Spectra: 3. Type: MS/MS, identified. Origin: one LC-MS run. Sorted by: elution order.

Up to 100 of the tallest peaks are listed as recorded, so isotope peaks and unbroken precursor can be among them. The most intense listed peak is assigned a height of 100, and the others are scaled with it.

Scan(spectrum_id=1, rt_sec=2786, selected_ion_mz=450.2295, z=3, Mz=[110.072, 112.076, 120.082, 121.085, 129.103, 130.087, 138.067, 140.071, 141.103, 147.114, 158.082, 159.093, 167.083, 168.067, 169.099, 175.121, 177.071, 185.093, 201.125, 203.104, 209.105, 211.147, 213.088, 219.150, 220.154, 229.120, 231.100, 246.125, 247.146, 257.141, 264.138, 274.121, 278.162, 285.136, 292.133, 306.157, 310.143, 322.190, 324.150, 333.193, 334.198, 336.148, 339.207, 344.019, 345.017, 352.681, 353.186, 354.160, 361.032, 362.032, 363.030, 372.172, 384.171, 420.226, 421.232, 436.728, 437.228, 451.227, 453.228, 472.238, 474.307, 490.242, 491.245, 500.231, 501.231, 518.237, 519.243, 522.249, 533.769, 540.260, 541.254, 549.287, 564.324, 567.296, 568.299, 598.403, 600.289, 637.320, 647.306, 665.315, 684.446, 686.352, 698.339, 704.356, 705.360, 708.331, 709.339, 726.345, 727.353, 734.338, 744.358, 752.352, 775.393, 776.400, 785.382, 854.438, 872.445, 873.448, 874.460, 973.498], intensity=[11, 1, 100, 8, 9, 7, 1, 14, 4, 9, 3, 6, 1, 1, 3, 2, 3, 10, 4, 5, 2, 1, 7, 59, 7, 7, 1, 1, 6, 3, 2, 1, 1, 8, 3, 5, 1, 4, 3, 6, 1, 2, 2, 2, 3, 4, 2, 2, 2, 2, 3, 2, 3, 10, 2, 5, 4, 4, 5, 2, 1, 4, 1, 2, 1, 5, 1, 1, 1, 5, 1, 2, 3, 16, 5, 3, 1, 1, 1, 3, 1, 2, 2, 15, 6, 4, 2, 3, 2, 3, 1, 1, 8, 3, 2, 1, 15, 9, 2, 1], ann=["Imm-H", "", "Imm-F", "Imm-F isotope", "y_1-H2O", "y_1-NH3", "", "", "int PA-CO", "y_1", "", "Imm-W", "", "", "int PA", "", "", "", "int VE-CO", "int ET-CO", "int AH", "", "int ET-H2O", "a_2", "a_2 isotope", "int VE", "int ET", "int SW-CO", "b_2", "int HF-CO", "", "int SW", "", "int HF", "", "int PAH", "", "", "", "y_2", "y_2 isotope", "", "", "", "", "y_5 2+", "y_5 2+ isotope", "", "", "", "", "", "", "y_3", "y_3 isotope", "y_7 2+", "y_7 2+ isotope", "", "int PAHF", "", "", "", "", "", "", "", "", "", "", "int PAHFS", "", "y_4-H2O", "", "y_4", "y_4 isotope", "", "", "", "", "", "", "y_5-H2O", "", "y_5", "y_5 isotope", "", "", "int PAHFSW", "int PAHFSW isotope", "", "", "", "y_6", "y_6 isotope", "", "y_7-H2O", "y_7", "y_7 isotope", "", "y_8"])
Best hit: FVETPAHFSWK
Confidence in the match: 99%
Mods: none
Explained intensity: 76%
Bonds covered: 9 of 10
Species: Homo sapiens
Measured neutral mass: 1347.667 Da
Residues the ladder does not order: F1-V2

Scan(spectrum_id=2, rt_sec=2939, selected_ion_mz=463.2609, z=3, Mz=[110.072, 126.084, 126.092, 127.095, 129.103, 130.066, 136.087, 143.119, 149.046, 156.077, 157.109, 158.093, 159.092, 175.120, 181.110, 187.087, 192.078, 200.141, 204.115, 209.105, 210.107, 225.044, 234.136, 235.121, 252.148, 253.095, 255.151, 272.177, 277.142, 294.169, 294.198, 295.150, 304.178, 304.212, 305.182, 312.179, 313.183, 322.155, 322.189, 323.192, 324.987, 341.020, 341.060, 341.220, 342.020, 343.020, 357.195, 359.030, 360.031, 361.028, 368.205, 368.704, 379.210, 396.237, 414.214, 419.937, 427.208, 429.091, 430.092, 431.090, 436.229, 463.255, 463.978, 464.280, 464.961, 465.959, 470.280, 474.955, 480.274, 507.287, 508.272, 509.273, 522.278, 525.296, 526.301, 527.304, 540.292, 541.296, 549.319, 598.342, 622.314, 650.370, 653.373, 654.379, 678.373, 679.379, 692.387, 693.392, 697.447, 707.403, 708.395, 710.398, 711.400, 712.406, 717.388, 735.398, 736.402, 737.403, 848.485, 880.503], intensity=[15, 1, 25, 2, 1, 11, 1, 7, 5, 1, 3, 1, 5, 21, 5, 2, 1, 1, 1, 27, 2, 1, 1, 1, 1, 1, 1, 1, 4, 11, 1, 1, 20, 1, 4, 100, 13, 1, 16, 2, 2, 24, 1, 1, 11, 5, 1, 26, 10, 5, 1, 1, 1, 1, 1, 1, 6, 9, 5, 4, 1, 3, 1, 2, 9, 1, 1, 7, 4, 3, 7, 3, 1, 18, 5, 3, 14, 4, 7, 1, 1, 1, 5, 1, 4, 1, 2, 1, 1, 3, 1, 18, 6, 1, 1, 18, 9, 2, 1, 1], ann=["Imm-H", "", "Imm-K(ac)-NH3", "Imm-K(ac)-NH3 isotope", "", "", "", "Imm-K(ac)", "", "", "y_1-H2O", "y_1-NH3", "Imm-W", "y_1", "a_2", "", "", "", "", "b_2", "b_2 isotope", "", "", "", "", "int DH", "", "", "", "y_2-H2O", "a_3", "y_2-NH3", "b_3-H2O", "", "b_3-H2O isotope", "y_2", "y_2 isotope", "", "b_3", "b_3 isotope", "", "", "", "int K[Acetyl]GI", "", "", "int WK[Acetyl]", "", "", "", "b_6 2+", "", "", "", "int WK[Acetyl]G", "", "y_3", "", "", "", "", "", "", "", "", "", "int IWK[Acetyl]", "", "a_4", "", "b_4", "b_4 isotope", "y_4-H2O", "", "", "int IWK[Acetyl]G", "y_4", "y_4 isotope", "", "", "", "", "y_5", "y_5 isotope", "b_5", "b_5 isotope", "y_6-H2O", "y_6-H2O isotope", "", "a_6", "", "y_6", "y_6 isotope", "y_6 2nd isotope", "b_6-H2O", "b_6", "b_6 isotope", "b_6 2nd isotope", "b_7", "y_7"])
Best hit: HAIWK[Acetyl]GILDHR
Confidence in the match: 95%
Mods: acetylation on K5
Explained intensity: 66%
Bonds covered: 9 of 10
Species: Homo sapiens
Measured neutral mass: 1386.761 Da
Residues the ladder does not order: H1-A2

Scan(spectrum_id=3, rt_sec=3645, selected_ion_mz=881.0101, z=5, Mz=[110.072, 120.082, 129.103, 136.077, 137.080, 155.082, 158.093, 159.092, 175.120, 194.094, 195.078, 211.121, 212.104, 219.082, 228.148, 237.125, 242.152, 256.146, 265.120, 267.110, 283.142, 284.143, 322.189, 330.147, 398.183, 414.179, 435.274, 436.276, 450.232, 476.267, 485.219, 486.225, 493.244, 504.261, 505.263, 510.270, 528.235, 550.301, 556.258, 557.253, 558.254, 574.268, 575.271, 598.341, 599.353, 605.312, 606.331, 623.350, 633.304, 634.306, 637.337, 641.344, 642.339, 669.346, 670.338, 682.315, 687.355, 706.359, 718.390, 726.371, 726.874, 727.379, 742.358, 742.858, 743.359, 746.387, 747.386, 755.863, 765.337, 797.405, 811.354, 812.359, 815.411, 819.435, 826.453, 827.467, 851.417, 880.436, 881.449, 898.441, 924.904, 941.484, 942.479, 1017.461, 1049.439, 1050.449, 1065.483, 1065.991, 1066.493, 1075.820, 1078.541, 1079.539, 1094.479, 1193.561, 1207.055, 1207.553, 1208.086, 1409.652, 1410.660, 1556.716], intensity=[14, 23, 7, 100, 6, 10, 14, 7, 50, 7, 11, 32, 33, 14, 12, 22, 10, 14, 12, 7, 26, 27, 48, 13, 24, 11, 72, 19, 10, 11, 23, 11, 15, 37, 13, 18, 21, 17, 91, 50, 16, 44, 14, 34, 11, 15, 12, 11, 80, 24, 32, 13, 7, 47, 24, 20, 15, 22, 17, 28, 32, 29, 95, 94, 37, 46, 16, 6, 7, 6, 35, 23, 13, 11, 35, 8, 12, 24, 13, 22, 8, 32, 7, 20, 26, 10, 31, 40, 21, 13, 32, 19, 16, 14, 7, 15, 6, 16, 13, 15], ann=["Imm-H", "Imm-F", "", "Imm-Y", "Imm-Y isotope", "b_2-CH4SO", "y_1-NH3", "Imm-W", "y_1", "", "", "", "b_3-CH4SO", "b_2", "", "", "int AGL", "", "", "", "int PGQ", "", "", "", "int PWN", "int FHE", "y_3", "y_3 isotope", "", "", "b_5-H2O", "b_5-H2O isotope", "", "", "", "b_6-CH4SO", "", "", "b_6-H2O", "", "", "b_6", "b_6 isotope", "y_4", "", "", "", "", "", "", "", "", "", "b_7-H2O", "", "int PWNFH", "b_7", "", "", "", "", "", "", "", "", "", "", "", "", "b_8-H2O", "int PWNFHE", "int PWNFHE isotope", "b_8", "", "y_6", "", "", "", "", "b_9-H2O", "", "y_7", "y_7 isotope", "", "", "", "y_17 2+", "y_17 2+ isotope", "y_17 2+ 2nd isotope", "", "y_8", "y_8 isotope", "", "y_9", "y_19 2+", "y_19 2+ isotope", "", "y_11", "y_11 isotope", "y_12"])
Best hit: M[Oxidation]AGLNAIQTYVPWNFHEPWPGQYQFSEDHDVEYFLR
Confidence in the match: 90%
Mods: oxidation on M1
Explained intensity: 48%
Bonds covered: 15 of 35
Species: Homo sapiens
Measured neutral mass: 4400.014 Da
Residues the ladder does not order: M1-A2, G3-A6, T9-E17, P18-W19, P20-Q24, S26-E27, V31-E32, F34-L35

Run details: Species of origin: Homo sapiens. Protein digestion was performed with trypsin. Precursor fragmentation: HCD.